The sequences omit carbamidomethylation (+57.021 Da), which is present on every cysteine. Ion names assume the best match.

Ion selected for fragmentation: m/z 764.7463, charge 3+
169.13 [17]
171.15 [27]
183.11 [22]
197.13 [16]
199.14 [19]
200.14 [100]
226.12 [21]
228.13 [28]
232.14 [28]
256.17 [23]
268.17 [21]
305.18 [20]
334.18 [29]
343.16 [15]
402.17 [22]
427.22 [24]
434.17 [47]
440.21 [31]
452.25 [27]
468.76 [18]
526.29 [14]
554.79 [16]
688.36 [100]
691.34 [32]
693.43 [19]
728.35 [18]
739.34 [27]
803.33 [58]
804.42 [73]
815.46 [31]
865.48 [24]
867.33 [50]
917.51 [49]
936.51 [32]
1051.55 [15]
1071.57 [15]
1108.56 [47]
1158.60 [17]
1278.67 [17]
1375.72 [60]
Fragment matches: y3+ 305.18, y4+ 452.25, y6+ 693.43, y8+ 865.48, y9+ 936.51, y9++ 468.76, y10+ 1051.55, y11+ 1108.56, y11++ 554.79, y13+ 1278.67, y14+ 1375.72, y14++ 688.36, b2+ 228.13, b3+ 343.16, b6+ 691.34, b7+ 804.42, b8+ 917.51, b10+ 1071.57, a2+ 200.14, int. IPG 268.17, int. GYI 334.18, int. PGLGD 440.21
ID: LNDKGYIIPGLGDAGDKIFGTK
Certainty: 99%
Modifications: none | Formula: C104H166N26O32 | Calculated mass: 2291.2161 Da | Precursor error: +0.4 ppm | Intensity explained: 62% | Bonds covered: 14 of 21 | Taxon: Aliivibrio salmonicida | Precursor neutral mass: 2291.217 Da | Stretches of unproven order: L1-N2, K4-Y6, G15-D16, K17-I18, G20-K22

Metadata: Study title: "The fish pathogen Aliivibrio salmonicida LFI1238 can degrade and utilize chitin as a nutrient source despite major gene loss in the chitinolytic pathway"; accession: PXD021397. Species sampled: Aliivibrio salmonicida LFI1238. Sample conditions: strain: LFI1238; medium: minimal medium with 1% beta-chitin as sole carbon source; time: mid-exponential phase. Proteolytic enzyme: trypsin. Instrument: Q Exactive, HCD.